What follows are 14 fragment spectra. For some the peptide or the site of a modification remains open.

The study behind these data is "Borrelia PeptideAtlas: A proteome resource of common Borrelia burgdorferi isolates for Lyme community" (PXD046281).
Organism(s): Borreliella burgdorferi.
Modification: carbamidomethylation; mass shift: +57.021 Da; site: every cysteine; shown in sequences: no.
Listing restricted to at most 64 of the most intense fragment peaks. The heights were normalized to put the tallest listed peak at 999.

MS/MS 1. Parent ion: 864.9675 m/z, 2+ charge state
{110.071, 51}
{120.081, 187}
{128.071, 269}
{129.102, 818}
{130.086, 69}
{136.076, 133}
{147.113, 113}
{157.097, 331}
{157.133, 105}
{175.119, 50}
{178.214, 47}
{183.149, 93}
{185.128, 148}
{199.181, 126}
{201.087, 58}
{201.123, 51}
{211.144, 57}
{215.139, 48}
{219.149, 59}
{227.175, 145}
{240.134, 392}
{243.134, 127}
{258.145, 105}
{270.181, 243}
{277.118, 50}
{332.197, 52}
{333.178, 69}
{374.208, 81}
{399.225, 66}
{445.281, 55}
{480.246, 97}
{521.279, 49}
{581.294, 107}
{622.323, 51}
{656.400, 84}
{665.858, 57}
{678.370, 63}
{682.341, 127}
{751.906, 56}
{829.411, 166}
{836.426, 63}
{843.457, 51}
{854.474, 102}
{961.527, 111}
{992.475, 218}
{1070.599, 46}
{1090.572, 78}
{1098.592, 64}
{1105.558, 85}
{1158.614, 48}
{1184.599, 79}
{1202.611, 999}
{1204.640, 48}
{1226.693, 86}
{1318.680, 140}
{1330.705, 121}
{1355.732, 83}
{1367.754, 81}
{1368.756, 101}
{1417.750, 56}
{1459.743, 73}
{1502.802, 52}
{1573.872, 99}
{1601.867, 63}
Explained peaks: {"y1": 147.113, "y3": 333.178, "y4": 480.246, "y5": 581.294, "y6": 682.341, "y7": 829.411, "y8": 992.475, "y9": 1105.558, "y10": 1202.611, "y11": 1330.705, "y11^2": 665.858, "y12": 1459.743, "y1-H2O": 129.102, "y1-NH3": 130.086, "y2-H2O": 258.145, "y10-H2O": 1184.599, "int PIY": 374.208, "int PIYF": 521.279, "int PIYFT": 622.323, "F immonium": 120.081, "Y immonium": 136.076}
Proposed sequence: (ac)-ILEKPIYFTTFGEK selected as M+1
Confidence: 99%
Theoretical neutral mass: 1726.9182 Da | Cleavages seen: 11 of 13

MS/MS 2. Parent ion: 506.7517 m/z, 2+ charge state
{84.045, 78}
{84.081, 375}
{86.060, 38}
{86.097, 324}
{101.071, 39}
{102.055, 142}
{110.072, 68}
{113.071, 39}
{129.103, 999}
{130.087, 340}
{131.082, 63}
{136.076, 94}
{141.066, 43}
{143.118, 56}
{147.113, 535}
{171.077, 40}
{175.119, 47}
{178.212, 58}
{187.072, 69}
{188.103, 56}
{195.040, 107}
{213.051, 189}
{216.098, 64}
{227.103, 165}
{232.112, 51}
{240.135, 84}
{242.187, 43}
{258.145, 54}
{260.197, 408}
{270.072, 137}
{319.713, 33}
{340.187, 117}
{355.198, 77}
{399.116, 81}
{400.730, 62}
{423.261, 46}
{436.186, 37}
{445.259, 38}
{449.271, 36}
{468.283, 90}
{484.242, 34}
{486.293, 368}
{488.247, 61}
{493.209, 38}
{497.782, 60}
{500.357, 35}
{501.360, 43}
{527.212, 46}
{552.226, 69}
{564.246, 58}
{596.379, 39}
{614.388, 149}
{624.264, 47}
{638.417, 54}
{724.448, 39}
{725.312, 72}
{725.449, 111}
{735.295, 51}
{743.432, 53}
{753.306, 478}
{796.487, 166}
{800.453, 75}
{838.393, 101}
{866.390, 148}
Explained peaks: -
Proposed sequence: no confident match

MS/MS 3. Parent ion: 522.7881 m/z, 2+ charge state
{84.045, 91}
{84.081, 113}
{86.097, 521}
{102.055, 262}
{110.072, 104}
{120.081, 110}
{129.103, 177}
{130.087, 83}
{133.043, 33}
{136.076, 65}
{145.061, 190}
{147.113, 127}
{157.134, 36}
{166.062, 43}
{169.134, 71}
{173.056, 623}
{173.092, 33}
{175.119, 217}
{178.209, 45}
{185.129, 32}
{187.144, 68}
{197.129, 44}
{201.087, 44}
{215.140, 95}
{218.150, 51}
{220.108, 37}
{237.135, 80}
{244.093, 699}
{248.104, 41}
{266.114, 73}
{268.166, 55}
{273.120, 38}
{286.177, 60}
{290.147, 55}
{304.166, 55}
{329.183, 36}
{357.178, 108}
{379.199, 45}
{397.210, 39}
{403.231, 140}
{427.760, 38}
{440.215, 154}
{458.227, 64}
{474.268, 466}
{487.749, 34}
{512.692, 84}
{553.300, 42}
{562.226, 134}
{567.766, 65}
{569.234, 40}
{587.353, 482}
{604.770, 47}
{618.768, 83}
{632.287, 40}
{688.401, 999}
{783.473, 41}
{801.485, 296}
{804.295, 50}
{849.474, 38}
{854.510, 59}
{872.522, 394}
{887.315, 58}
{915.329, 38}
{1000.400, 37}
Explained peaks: {"y1": 147.113, "y4": 474.268, "y5": 587.353, "y7": 801.485, "b2": 244.093, "b4": 458.227, "y1-H2O": 129.103, "y1-NH3": 130.087, "y7-H2O": 783.473, "b4-H2O": 440.215, "b5-H2O": 553.300, "K-NH3 immonium": 84.081, "L/I immonium": 86.097}
Proposed sequence: (ac)-NSTIIVNNK
Confidence: 65%
Other candidates: (ac)-NSITIVNNK (35%)

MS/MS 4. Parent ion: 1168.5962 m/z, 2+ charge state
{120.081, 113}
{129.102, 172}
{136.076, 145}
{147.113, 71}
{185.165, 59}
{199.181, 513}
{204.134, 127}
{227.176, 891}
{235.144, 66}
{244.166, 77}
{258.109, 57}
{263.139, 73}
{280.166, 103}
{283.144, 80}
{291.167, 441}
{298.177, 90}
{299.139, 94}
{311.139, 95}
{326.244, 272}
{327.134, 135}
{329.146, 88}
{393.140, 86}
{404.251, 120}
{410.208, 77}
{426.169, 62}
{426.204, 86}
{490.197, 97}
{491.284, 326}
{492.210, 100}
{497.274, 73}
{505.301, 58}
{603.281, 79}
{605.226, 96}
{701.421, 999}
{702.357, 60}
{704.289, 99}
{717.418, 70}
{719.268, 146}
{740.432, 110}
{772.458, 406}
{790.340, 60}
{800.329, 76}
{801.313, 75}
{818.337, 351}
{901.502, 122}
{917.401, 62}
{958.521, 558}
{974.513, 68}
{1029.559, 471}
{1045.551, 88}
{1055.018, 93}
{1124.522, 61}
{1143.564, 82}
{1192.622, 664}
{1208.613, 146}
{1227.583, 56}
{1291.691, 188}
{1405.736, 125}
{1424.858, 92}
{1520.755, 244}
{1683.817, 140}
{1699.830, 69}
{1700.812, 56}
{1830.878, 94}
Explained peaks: -
Proposed sequence: no confident match

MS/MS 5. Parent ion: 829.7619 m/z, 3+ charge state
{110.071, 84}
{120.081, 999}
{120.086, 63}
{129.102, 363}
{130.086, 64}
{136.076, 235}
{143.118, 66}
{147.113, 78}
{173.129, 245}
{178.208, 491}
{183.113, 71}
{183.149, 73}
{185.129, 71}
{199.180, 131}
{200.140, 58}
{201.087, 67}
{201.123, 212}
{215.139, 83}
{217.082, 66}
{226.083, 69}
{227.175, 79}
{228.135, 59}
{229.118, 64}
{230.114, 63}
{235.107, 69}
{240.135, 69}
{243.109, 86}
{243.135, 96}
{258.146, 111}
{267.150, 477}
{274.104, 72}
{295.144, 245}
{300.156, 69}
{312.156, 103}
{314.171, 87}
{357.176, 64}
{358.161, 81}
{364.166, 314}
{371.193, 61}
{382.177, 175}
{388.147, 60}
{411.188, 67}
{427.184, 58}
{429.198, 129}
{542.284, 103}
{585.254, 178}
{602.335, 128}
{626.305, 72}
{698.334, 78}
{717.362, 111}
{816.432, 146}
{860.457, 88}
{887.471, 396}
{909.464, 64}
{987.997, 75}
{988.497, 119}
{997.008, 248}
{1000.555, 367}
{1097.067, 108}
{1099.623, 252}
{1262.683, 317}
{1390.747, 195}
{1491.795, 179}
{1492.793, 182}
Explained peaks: {"y1": 147.113, "y5": 602.335, "y6": 717.362, "y7": 816.432, "y8": 887.471, "y9": 1000.555, "y10": 1099.623, "y11": 1262.683, "y12": 1390.747, "y13": 1491.795, "y15^2": 860.457, "y18^2": 997.008, "y20^2": 1097.067, "b2": 295.144, "b3": 382.177, "y1-H2O": 129.102, "y1-NH3": 130.086, "y2-NH3": 258.146, "y16-NH3^2": 909.464, "y18-H2O^2": 987.997, "y18-NH3^2": 988.497, "b3-H2O": 364.166, "a2": 267.150, "int SI-CO": 173.129, "int SI-H2O": 183.113, "int LA": 185.129, "int SI": 201.123, "int LT": 215.139, "int TN(deam)": 217.082, "int DL": 229.118, "int TQ": 230.114, "int FS": 235.107, "int NQ": 243.109, "int GTN(deam)": 274.104, "F immonium": 120.081, "Y immonium": 136.076, "y13+i": 1492.793}
Proposed sequence: FFSIGTN(deam)DLTQYVLAVDRGNQK
Confidence: 55%
Other candidates: FFSIGTNDLTQYVLAVDRGNQK selected as M+1 (35%)

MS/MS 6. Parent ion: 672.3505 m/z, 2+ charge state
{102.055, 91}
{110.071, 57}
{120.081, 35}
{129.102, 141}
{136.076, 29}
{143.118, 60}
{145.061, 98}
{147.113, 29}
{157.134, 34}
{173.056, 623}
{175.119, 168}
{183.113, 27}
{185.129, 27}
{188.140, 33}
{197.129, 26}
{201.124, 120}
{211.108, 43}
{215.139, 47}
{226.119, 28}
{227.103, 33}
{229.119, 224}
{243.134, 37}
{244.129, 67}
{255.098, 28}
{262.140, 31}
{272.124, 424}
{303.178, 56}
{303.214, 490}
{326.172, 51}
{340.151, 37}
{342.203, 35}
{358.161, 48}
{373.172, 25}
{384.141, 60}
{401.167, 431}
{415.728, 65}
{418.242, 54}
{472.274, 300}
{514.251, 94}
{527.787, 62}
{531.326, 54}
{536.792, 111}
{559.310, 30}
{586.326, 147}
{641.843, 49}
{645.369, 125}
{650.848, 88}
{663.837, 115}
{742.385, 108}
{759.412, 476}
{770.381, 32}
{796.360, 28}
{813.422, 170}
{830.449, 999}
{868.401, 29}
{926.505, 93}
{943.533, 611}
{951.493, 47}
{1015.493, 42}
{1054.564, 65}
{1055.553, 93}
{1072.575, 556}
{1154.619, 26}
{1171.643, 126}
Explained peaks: {"y1": 175.119, "y2": 303.214, "y3": 418.242, "y4": 531.326, "y5": 645.369, "y6": 759.412, "y7": 830.449, "y7^2": 415.728, "y8": 943.533, "y8^2": 472.274, "y9": 1072.575, "y9^2": 536.792, "y10": 1171.643, "y10^2": 586.326, "y6-NH3": 742.385, "y7-NH3": 813.422, "y8-NH3": 926.505, "y9-H2O": 1054.564, "y9-NH3": 1055.553, "y9-H2O^2": 527.787, "y10-NH3": 1154.619, "a2": 243.134, "int LA-CO": 157.134, "int LA": 185.129, "int VE-CO": 201.124, "int VE-H2O": 211.108, "int VE": 229.119, "int DK": 244.129, "int VEL": 342.203, "E immonium": 102.055}
Proposed sequence: (ac)-EVELANNLDKR selected as M+1
Confidence: 99%
Theoretical neutral mass: 1341.6888 Da | Cleavages seen: 10 of 10

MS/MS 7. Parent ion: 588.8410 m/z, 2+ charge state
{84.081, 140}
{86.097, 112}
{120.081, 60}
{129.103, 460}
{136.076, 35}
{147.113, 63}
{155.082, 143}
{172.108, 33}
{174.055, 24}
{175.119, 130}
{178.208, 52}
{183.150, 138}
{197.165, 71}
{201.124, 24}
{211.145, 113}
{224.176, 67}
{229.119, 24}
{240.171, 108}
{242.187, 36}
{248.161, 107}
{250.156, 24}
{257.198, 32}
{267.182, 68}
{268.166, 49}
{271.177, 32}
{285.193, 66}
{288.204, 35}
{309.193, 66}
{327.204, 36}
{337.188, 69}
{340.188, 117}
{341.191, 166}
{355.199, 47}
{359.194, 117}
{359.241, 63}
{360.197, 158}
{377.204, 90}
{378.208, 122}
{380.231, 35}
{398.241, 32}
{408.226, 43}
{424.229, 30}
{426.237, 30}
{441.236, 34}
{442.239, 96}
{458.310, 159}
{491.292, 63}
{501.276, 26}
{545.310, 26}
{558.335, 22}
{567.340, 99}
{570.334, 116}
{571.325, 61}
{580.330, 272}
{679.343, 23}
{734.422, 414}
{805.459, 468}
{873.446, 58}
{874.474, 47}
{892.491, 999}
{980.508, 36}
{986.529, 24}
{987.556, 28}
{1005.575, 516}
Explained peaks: -
Proposed sequence: unknown

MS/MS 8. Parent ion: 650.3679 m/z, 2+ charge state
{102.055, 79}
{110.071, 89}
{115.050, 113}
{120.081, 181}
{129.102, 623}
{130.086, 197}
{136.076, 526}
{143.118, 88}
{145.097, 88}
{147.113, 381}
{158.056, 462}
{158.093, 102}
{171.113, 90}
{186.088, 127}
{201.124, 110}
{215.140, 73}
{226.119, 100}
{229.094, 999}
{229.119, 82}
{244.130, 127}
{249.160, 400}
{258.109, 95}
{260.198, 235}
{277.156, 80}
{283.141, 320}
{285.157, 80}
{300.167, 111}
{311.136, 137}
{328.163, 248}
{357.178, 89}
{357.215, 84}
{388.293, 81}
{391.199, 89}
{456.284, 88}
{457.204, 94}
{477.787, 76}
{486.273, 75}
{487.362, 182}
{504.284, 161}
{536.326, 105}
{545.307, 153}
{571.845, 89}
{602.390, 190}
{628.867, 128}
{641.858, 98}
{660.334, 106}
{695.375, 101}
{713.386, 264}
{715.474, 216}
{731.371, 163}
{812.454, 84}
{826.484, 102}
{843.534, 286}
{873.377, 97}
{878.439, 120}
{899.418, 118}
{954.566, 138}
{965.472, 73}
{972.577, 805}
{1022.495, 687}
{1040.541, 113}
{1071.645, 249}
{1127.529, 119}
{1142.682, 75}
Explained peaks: {"y1": 147.113, "y2": 260.198, "y4": 487.362, "y5": 602.390, "y6": 715.474, "y7": 843.534, "y8": 972.577, "y9": 1071.645, "y9^2": 536.326, "y10": 1142.682, "y10^2": 571.845, "y1-H2O": 129.102, "y1-NH3": 130.086, "y8-H2O": 954.566, "y8-H2O^2": 477.787, "int VEQ": 357.178, "int IDK": 357.215, "int IDKV": 456.284, "E immonium": 102.055}
Proposed sequence: (ac)-N(deam)AVEQIDKVIK
Confidence: 90%
Theoretical neutral mass: 1298.7082 Da | Cleavages seen: 9 of 10

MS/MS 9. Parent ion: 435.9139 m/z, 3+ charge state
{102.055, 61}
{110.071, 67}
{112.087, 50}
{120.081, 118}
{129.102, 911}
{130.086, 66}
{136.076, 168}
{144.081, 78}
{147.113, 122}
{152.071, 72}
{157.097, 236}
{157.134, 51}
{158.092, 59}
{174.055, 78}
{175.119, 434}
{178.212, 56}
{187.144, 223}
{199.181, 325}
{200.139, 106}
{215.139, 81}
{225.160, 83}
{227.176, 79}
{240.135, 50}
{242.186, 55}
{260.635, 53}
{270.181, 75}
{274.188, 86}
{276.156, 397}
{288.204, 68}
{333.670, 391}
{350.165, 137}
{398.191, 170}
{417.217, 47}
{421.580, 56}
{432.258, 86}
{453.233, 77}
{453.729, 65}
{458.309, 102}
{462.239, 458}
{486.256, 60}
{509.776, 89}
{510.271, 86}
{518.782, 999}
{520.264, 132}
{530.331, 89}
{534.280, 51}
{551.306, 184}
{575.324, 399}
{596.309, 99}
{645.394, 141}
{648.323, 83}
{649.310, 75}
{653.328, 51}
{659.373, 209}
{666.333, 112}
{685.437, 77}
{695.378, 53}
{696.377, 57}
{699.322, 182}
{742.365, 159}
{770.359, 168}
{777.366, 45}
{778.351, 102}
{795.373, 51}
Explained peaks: {"y1": 175.119, "y4": 551.306, "y4^2": 276.156, "y5": 666.333, "y5^2": 333.670, "y6": 795.373, "y6^2": 398.191, "y7^2": 462.239, "y8^2": 518.782, "y9^2": 575.324, "y1-NH3": 158.092, "y4-NH3": 534.280, "y5-NH3": 649.310, "y6-H2O": 777.366, "y6-NH3": 778.351, "y7-H2O^2": 453.233, "y7-NH3^2": 453.729, "y8-H2O^2": 509.776, "y8-NH3^2": 510.271, "int IL-CO": 199.181, "int IL": 227.176, "int LK": 242.186, "int LKEN(deam)": 486.256, "E immonium": 102.055, "R-NH3 immonium": 112.087, "Y immonium": 136.076}
Proposed sequence: (ac)-LILKEN(deam)GYRR selected as M+1
Confidence: 90%
Theoretical neutral mass: 1303.7248 Da | Cleavages seen: 7 of 9

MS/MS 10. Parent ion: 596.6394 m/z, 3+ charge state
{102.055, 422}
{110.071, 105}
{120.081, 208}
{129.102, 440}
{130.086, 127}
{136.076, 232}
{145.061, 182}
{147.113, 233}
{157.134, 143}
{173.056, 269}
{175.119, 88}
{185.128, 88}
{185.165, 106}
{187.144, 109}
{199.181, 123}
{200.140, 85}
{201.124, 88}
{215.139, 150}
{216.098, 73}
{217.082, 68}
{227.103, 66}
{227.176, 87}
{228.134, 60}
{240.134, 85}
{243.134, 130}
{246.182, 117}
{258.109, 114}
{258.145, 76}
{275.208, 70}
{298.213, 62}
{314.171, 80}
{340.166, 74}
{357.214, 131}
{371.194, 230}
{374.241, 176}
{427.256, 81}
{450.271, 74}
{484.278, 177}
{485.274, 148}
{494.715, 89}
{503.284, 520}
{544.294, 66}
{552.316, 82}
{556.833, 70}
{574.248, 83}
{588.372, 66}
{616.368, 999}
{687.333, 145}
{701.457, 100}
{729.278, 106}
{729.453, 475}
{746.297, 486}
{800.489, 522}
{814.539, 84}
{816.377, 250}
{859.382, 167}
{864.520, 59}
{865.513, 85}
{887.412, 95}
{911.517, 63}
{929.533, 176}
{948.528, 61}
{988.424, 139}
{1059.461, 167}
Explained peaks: {"y1": 147.113, "y2": 246.182, "y3": 374.241, "y4": 503.284, "y5": 616.368, "y6": 729.453, "y7": 800.489, "y8": 929.533, "b8^2": 494.715, "y1-H2O": 129.102, "y1-NH3": 130.086, "y3-NH3": 357.214, "y4-H2O": 485.274, "y8-H2O": 911.517, "int AL-CO": 157.134, "int AL": 185.128, "int LL-CO": 199.181, "int QV-CO": 200.140, "int LE-CO": 215.139, "int LL": 227.176, "int QV": 228.134, "int KE-H2O": 240.134, "int LE": 243.134, "int EQ": 258.109, "int KE": 258.145, "int ALL": 298.213, "int LEA": 314.171, "int LEQ": 371.194, "int LEAL": 427.256, "int LLEQ": 484.278, "E immonium": 102.055}
Proposed sequence: (ac)-EN(deam)SKEDLEALLEQVK
Confidence: 90%
Theoretical neutral mass: 1786.8836 Da | Cleavages seen: 8 of 14

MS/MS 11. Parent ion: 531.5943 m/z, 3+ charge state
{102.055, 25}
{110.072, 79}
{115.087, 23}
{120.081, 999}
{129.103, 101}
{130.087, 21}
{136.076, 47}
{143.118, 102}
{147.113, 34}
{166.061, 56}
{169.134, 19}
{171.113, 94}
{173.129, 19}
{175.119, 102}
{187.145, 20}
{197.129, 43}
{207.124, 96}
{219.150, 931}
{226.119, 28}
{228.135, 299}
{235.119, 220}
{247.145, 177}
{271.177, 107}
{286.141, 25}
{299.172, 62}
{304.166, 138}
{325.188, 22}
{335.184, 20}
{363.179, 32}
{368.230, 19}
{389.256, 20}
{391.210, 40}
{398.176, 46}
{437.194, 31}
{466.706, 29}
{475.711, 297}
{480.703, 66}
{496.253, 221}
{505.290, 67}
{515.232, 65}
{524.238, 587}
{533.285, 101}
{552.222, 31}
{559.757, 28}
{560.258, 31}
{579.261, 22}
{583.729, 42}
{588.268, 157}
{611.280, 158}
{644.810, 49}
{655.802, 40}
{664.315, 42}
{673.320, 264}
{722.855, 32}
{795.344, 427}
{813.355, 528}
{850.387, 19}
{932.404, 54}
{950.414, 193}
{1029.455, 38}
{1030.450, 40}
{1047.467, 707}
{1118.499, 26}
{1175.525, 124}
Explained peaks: {"y1": 175.119, "y4": 496.253, "y5": 611.280, "y6": 813.355, "y7": 950.414, "y7^2": 475.711, "y8": 1047.467, "y8^2": 524.238, "y9": 1118.499, "y9^2": 559.757, "y10": 1175.525, "y10^2": 588.268, "y11^2": 644.810, "y12^2": 673.320, "y13^2": 722.855, "b2": 247.145, "b3": 304.166, "y3-H2O": 391.210, "y6-H2O": 795.344, "y6-H2O^2": 398.176, "y7-H2O": 932.404, "y7-H2O^2": 466.706, "y8-H2O": 1029.455, "y8-NH3": 1030.450, "y8-H2O^2": 515.232, "y10-H2O^2": 579.261, "y12-H2O^2": 664.315, "a2": 219.150, "int GL-CO": 143.118, "int GL": 171.113, "int PH-CO": 207.124, "int GAP": 226.119, "int GLG": 228.135, "int PH": 235.119, "int GLGA": 299.172, "int GAPH": 363.179, "int PHW(ox)": 437.194, "int PHW(ox)D": 552.222, "H immonium": 110.072, "F immonium": 120.081, "Y immonium": 136.076, "y9^2+i": 560.258}
Proposed sequence: FVGLGAPHW(ox)DSYAR selected as M+1
Confidence: 99%
Theoretical neutral mass: 1590.7579 Da | Cleavages seen: 11 of 13

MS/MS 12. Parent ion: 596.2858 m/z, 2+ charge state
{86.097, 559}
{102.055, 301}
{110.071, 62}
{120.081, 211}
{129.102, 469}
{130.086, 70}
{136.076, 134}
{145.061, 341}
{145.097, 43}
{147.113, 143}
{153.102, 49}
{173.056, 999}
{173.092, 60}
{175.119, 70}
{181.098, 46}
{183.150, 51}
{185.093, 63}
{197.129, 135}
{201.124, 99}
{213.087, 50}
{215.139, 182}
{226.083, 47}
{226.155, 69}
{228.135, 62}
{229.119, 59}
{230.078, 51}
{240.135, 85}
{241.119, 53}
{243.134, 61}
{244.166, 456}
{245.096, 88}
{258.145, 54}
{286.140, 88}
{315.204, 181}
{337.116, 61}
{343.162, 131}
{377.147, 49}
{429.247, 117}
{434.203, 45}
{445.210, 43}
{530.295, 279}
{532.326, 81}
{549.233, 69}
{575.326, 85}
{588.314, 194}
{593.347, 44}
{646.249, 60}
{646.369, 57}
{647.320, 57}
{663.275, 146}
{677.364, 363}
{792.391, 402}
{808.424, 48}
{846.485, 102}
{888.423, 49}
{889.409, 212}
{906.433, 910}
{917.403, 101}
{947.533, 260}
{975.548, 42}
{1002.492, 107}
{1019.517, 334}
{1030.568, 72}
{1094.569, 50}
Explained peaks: {"y1": 147.113, "y2": 244.166, "y3": 315.204, "y4": 429.247, "y5": 530.295, "y6": 677.364, "y7": 792.391, "y8": 906.433, "y9": 1019.517, "y1-H2O": 129.102, "y1-NH3": 130.086, "y2-H2O": 226.155, "y8-H2O": 888.423, "y8-NH3": 889.409, "y8-NH3^2": 445.210, "y9-NH3": 1002.492, "int IN": 228.135, "int ND": 230.078, "int IND": 343.162, "int NDF": 377.147, "int FTNA": 434.203, "L/I immonium": 86.097, "E immonium": 102.055, "F immonium": 120.081}
Proposed sequence: (ac)-EINDFTNAPK selected as M+1
Confidence: 90%
Theoretical neutral mass: 1189.5615 Da | Cleavages seen: 9 of 9

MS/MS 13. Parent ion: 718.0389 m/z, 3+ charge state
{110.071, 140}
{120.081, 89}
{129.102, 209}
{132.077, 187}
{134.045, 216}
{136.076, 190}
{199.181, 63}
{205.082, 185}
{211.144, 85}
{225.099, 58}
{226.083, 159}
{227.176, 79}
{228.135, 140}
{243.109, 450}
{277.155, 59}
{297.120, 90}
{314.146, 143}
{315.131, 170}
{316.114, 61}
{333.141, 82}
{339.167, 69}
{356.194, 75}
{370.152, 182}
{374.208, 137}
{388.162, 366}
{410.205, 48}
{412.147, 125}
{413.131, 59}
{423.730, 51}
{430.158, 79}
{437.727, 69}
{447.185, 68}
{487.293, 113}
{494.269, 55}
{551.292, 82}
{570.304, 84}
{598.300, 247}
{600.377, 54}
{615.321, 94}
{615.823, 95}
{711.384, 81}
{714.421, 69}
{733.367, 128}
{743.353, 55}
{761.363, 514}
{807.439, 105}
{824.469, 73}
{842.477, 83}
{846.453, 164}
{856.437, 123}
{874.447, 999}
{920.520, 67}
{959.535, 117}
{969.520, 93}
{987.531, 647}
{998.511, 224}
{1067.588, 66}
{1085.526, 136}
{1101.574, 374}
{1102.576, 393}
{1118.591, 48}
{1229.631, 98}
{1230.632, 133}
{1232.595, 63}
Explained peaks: -
Proposed sequence: none found

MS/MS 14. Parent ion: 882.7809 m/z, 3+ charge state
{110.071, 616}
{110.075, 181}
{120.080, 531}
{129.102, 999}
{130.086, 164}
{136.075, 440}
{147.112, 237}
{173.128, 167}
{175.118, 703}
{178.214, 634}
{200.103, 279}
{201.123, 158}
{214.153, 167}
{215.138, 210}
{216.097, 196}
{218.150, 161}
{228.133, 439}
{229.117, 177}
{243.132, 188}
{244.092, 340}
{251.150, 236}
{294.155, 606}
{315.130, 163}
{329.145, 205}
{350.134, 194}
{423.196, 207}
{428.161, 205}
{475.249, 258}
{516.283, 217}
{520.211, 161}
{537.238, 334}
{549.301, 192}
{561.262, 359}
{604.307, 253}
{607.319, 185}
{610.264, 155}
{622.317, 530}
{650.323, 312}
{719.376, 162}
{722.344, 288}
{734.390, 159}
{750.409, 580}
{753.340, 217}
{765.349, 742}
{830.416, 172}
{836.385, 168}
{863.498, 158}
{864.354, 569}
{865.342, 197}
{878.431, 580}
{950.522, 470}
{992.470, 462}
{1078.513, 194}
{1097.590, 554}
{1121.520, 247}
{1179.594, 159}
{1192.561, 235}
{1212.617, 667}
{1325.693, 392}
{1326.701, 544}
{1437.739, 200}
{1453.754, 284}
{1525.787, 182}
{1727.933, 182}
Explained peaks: -
Proposed sequence: no peptide assigned